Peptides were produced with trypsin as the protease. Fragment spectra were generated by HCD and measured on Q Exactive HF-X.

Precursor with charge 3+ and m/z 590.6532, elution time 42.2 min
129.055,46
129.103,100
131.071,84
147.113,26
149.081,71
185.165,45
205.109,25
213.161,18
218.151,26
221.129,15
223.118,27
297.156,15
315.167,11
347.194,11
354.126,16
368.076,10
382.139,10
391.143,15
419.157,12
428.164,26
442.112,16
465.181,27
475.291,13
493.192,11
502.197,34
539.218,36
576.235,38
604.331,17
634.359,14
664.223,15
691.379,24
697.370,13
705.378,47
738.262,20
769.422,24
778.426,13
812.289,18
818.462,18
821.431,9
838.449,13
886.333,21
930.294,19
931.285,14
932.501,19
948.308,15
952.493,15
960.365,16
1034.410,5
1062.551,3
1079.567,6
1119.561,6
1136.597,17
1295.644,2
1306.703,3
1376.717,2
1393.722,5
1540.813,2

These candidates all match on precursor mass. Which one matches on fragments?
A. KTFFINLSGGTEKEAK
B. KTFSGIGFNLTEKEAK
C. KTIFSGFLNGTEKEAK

Which one? B, KTFSGIGFNLTEKEAK. Matched b and y fragment ions: 11 for A, 19 for B and 11 for C.

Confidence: 99%
Fragment assignments:
  129.103 y1-H2O
  147.113 y1
  218.151 y2
  315.167 int. SGIG
  347.194 y3
  475.291 y4
  604.331 y5
  634.359 b6
  691.379 b7
  697.370 y13++
  705.378 y6
  818.462 y7
  821.431 y15++
  838.449 b8
  932.501 y8
  952.493 b9
  1062.551 y9-NH3
  1079.567 y9
  1119.561 y10-NH3
  1136.597 y10
  1306.703 y12
  1376.717 y13-NH3
  1393.722 y13
  1540.813 y14